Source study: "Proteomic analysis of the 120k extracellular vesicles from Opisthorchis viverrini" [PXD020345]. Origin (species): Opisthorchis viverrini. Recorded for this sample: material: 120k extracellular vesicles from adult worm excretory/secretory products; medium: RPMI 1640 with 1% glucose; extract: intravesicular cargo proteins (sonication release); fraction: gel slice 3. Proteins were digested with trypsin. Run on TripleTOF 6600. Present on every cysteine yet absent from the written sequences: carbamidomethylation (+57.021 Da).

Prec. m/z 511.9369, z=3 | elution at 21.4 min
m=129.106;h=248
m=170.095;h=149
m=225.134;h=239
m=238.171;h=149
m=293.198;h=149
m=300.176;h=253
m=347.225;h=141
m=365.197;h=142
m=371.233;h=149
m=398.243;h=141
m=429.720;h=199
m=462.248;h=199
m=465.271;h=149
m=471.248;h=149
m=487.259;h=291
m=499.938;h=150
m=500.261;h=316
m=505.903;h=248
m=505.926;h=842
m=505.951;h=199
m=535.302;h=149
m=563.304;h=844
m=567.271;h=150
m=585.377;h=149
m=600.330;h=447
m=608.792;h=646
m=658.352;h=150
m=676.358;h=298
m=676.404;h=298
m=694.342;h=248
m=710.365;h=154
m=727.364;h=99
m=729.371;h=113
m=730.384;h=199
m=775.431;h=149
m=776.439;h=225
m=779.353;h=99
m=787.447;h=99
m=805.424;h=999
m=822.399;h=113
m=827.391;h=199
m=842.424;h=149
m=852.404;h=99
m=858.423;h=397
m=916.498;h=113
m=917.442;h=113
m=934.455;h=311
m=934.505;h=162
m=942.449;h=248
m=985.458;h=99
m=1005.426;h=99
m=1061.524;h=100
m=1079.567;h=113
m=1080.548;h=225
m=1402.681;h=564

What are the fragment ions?
347.225 -> y3 +TVK, 462.248 -> y4 +D, 563.304 -> y5 +T, 676.404 -> y6 +L, 805.424 -> y7 +E, 934.455 -> y8 +E, 487.259 -> b4, 600.330 -> b5 +I, 729.371 -> b6 +E, 365.197 -> b6 2+, 858.423 -> b7 +E, 429.720 -> b7 2+, 694.342 -> b12 2+, 658.352 -> y6-H2O, 787.447 -> y7-H2O, 916.498 -> y8-H2O, 917.442 -> y8-NH3, 505.926 -> prec-H2O 3+

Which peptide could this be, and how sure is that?
TKQEIEELTDTVK
Confidence: confident, 99%
Other contenders: none